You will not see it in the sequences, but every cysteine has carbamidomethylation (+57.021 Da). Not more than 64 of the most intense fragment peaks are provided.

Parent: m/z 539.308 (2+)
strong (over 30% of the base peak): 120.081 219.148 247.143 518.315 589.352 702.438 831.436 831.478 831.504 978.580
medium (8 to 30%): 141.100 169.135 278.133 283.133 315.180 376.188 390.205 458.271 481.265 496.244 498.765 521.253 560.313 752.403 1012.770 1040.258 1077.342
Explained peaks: 518.315 -> y4 | 589.352 -> y5 | 702.438 -> y6 | 831.478 -> y7 | 247.143 -> b2 | 376.188 -> b3 | 560.313 -> b5 | 481.265 -> y8-NH3++ | 219.148 -> a2 | 390.205 -> FEI internal | 120.081 -> imm(F)
Best match: VFEIAPVFR
Est. probability: 0.99
Modified residues: none; Intensity explained: 60%; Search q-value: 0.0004; Neutral mass: 1076.601 Da

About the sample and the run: Protein cleavage by trypsin.